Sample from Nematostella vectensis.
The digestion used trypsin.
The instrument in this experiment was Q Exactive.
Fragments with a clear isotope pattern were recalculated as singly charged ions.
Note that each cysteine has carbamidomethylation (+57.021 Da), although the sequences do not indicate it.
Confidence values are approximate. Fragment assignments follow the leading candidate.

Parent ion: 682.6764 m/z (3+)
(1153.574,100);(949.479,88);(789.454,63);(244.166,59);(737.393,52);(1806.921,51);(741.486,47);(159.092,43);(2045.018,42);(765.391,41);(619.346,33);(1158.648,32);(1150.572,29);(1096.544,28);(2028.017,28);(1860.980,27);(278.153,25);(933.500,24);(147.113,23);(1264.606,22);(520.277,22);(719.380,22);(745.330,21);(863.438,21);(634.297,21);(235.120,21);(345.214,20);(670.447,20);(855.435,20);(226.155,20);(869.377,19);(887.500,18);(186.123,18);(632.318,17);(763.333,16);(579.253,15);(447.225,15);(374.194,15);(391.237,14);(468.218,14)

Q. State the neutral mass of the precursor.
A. Result 2045.007 Da; calc: (m/z − 1.00728) × 3.

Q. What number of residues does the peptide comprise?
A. The peptide is 18 residues long.

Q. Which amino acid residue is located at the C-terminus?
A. That is lysine (K).

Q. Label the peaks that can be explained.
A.
147.113 → y1
278.153 → y2
391.237 → y3
520.277 → y4
619.346 → y5
789.454 → y7
949.479 → y8
1096.544 → y9
1153.574 → y10
468.218 → b4
765.391 → b7
447.225 → b8 2+
1264.606 → y11-NH3
632.318 → y11-H2O 2+
634.297 → b6-H2O
374.194 → b7-H2O 2+
737.393 → a7

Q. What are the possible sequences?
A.
1) HSKDPSIQGFCGIVEIMK (99%)

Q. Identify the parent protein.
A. Vitellogenin (NEMVEDRAFT_v1g205229, A7S177), residues 1024 to 1041.